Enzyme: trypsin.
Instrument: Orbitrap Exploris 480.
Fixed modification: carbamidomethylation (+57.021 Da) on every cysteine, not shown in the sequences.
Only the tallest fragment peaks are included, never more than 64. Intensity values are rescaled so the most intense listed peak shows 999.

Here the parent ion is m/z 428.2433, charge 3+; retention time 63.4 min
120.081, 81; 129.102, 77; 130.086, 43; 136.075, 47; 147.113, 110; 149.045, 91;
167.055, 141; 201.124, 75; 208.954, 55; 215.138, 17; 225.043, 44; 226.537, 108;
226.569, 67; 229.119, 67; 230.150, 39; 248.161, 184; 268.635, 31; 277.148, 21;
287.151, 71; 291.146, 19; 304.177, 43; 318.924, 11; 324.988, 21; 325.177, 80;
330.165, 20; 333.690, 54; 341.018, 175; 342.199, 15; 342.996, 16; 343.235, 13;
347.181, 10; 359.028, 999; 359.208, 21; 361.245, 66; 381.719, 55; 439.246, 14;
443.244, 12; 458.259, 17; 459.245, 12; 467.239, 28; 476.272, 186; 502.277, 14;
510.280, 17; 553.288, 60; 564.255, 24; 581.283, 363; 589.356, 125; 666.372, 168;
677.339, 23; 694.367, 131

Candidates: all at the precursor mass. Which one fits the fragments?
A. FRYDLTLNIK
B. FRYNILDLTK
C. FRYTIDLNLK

B fits best. The b and y ion matches total 3 for A, 10 for B and 3 for C.

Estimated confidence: 99%
Ions assigned: 120.081 [imm. F]; 129.102 [y1-H2O]; 130.086 [y1-NH3]; 136.075 [imm. Y]; 147.113 [y1]; 230.150 [y2-H2O]; 248.161 [y2]; 287.151 [b2-NH3]; 291.146 [b4²⁺]; 304.177 [b2]; 330.165 [DLT internal]; 343.235 [y3-H2O]; 361.245 [y3]; 439.246 [a3]; 458.259 [y4-H2O]; 459.245 [y4-NH3]; 467.239 [b3]; 476.272 [y4]; 553.288 [a4]; 564.255 [b4-NH3]; 581.283 [b4]; 589.356 [y5]; 666.372 [a5]; 677.339 [b5-NH3]; 694.367 [b5]